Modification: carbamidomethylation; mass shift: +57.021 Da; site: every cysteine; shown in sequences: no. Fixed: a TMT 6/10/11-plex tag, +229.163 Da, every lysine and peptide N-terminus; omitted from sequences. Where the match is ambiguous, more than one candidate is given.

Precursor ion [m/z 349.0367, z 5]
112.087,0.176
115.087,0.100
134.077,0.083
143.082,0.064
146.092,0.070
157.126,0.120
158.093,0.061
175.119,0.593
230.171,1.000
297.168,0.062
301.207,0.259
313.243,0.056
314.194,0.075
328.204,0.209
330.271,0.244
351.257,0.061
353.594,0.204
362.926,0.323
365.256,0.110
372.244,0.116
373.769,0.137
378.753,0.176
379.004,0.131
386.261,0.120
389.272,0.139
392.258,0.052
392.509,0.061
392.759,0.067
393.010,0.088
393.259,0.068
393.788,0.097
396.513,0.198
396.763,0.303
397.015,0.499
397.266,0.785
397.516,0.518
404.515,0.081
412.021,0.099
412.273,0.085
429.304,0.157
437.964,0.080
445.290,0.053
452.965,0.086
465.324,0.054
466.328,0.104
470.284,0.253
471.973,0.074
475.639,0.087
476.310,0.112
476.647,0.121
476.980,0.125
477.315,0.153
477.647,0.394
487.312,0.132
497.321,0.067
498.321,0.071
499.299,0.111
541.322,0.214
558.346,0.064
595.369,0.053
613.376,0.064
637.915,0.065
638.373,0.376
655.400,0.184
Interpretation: AAKKPAGVRR (99%)
Error: +0.9 ppm | Intensity explained: 39% | Measured neutral mass: 1740.147 Da | Residues the ladder does not order: V8-R9
Labelled peaks: Imm-R-17 at 112.09, y1-17 at 158.09, y1 at 175.12, cleaved tag at 230.17, b1 at 301.21, y2-17 at 314.19, y6^2 at 328.20, b4^3 at 362.93, b3^2 at 365.26, b2 at 372.24, b7^3 at 437.96, y4-17 at 470.28, y4 at 487.31, y7-17^2 at 498.32, y5-17 at 541.32, y5 at 558.35, y6-17 at 638.37, y6 at 655.40

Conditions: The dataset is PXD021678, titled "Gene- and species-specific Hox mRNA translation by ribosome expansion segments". Sample origin: Mus musculus. Experimental condition: strain: C3H/10T1/2; material: cell lysate; extract: 4xS1m aptamer RNA pulldown, RNase A eluate. Proteins were subjected to digestion with trypsin. MS instrument: LTQ Orbitrap Elite | fragmentation: HCD.